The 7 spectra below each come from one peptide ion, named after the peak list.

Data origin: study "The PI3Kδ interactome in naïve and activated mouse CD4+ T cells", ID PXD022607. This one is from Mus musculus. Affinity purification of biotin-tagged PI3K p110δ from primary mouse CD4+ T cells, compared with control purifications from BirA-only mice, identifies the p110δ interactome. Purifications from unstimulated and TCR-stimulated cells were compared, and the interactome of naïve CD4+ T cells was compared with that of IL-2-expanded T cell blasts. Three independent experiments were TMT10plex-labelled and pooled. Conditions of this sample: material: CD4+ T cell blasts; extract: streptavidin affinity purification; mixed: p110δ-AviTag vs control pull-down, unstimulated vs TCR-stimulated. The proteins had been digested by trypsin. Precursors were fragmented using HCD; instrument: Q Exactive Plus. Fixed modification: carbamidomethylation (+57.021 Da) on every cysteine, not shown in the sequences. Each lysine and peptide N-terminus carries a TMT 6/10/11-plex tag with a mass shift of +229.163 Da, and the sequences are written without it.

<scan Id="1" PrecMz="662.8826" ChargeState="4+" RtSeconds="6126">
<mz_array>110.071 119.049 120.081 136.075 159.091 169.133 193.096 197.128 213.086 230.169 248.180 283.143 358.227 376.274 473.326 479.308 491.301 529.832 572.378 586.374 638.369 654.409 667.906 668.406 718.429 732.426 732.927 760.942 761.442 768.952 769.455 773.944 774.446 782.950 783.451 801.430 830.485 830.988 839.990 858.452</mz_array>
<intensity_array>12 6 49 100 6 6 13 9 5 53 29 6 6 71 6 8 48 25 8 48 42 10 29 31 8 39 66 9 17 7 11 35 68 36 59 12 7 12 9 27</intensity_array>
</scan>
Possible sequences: {"QLKETLYETIIGYFDK": 0.99}
Theoretical neutral mass: 2647.5081 Da | Matched intensity: 77% | Source protein: Dedicator of cytokinesis protein 2 (Dock2, Q8C3J5) | Residues: 1274-1289 | Precursor neutral mass: 2647.501 Da
Fragment annotation: immonium F 120.081, immonium Y 136.075, whole tag 230.169, b1 358.227, y1 376.274, b4²⁺ 479.308, y2 491.301, b5²⁺ 529.832, b6²⁺ 586.374, y3 638.369, b7²⁺ 667.906, b7²⁺ 13C 668.406, b8²⁺ 732.426, b8²⁺ 13C 732.927, b9-H2O²⁺ 773.944, b9²⁺ 782.950, b9²⁺ 13C 783.451, y4 801.430, b10-H2O²⁺ 830.485, b10-H2O²⁺ 13C 830.988, y5 858.452

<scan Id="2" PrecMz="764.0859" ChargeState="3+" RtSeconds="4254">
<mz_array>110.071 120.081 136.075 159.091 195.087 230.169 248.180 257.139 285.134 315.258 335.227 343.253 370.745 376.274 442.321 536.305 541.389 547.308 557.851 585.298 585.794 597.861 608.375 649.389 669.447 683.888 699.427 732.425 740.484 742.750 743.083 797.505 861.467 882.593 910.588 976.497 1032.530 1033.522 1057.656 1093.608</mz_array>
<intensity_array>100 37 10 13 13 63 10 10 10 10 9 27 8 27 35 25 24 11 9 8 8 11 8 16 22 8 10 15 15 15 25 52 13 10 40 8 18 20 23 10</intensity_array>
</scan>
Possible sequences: {"LVVQAGLFHGNEM(+15.99)LCK": 0.99}
Theoretical neutral mass: 2289.2379 Da | Matched intensity: 82% | Precursor neutral mass: 2289.236 Da
Fragment annotation: immonium H 110.071, immonium F 120.081, internal HG 195.087, whole tag 230.169, internal FH-CO 257.139, internal FH 285.134, a1 315.258, b1 343.253, y1 376.274, b2 442.321, y2 536.305, b3 541.389, b9²⁺ 597.861, y3 649.389, b4 669.447, y4-CH4SO 732.425, b5 740.484, prec-CH4SO³⁺ 742.750, prec-CH4SO³⁺ 13C 743.083, b6 797.505, y5-CH4SO 861.467, a7 882.593, b7 910.588, y7-CH4SO 1032.530, b8 1057.656

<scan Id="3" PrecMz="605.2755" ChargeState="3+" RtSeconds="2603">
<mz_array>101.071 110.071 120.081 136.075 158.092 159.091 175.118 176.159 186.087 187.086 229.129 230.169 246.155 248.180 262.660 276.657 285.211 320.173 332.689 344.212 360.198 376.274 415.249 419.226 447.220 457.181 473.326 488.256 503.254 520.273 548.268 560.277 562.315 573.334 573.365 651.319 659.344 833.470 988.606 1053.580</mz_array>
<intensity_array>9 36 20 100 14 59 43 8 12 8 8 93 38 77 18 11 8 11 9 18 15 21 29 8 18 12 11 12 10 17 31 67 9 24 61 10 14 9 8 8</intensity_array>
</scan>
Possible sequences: {"GCTWNGGSNYQANR": 0.90}
Theoretical neutral mass: 1812.8165 Da | Matched intensity: 43% | Source protein: Serine/threonine-protein kinase RIO1 (Riok1, Q922Q2) | Residues: 81-94 | Precursor neutral mass: 1812.805 Da
Fragment annotation: immonium Q 101.071, immonium Y 136.075, y1-NH3 158.092, immonium W 159.091, y1 175.118, whole tag 230.169, y3 360.198, a2 419.226, b2 447.220, y4 488.256, a3 520.273, b3 548.268, y5 651.319

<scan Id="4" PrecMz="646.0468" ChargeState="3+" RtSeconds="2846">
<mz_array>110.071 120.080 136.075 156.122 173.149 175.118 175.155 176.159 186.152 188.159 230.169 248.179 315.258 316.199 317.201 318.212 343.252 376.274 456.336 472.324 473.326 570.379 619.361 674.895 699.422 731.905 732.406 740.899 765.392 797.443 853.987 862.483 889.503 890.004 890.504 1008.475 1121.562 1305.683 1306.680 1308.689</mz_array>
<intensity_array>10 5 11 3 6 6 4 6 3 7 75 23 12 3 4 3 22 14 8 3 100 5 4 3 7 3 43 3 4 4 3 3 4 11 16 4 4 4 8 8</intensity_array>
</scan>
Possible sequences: {"LINEYKEDPK": 0.99}
Theoretical neutral mass: 1935.1286 Da | Matched intensity: 68% | Source protein: Proteasome adapter and scaffold protein ECM29 (Ecpas, Q6PDI5) | Residues: 400-409 | Precursor neutral mass: 1935.119 Da
Fragment annotation: immonium Y 136.075, whole tag 230.169, a1 315.258, b1 343.252, y1 376.274, b2 456.336, y2 473.326, b3 570.379, y6²⁺ 619.361, b7²⁺ 674.895, b4 699.422, b8²⁺ 732.406, y8²⁺ 740.899, internal YKED 765.392, y9²⁺ 797.443, b5 862.483

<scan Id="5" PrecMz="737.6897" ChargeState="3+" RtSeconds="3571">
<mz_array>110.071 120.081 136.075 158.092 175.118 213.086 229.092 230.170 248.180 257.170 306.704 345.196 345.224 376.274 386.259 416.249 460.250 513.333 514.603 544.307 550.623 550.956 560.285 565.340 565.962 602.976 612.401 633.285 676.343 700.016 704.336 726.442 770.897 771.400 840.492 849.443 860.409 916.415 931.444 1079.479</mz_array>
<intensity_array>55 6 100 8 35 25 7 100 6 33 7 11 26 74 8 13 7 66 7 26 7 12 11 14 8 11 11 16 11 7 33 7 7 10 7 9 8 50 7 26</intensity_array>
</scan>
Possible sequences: {"WQCPDYYENNVHK": 0.99}
Theoretical neutral mass: 2210.0621 Da | Matched intensity: 73% | Source protein: Actin-related protein 5 (Actr5, Q80US4) | Residues: 263-275 | Precursor neutral mass: 2210.047 Da
Fragment annotation: immonium H 110.071, immonium Y 136.075, internal PD 213.086, internal NN 229.092, whole tag 230.170, y2²⁺ 257.170, y3²⁺ 306.704, y1 376.274, b1 416.249, y2 513.333, b2 544.307, y3 612.401, a3 676.343, b3 704.336, y4 726.442, y5 840.492, b5 916.415, b6 1079.479

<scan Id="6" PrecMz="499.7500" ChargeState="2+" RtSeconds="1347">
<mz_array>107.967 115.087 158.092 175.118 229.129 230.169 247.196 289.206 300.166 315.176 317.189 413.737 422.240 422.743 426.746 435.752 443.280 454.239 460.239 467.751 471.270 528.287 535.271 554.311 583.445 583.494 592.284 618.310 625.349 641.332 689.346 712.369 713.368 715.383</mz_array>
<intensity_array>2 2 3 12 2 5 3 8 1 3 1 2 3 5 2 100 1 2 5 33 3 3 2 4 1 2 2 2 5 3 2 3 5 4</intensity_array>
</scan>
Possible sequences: {"SM(+15.99)AM(+15.99)AAR": 0.90}
Theoretical neutral mass: 997.4888 Da | Matched intensity: 31% | Source protein: Myosin-9 (Myh9, Q8VDD5) | Residues: 1606-1612 | Precursor neutral mass: 997.485 Da
Fragment annotation: y1-NH3 158.092, y1 175.118, y2-NH3 229.129, whole tag 230.169, a1 289.206, y3-NH3 300.166, y3 317.189, prec-CH4SO²⁺ 467.751, y5-CH4SO 471.270, b3 535.271, b4-CH4SO 618.310, b5-CH4SO 689.346

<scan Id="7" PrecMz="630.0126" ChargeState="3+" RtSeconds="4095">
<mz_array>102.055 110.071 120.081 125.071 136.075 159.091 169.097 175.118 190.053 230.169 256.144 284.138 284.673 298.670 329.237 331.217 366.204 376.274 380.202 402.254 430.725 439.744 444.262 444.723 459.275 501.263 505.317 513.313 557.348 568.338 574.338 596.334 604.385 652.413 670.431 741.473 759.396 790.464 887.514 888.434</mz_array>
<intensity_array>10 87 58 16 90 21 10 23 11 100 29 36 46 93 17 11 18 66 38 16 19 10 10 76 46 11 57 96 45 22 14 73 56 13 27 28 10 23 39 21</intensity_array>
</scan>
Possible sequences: {"TAGHYELPWVEK": 0.99}
Theoretical neutral mass: 1887.0296 Da | Matched intensity: 70% | Source protein: Replication factor C subunit 2 (Rfc2, Q9WUK4) | Residues: 25-36 | Precursor neutral mass: 1887.016 Da
Fragment annotation: immonium E 102.055, immonium H 110.071, immonium Y 136.075, immonium W 159.091, whole tag 230.169, internal PW-CO 256.144, internal PW 284.138, b4²⁺ 298.670, b1 331.217, y1 376.274, b5²⁺ 380.202, b2 402.254, y5²⁺ 444.262, b6²⁺ 444.723, b3 459.275, b7²⁺ 501.263, y2 505.317, a4 568.338, b4 596.334, y3 604.385, b5 759.396, y4 790.464, y5 887.514, b6 888.434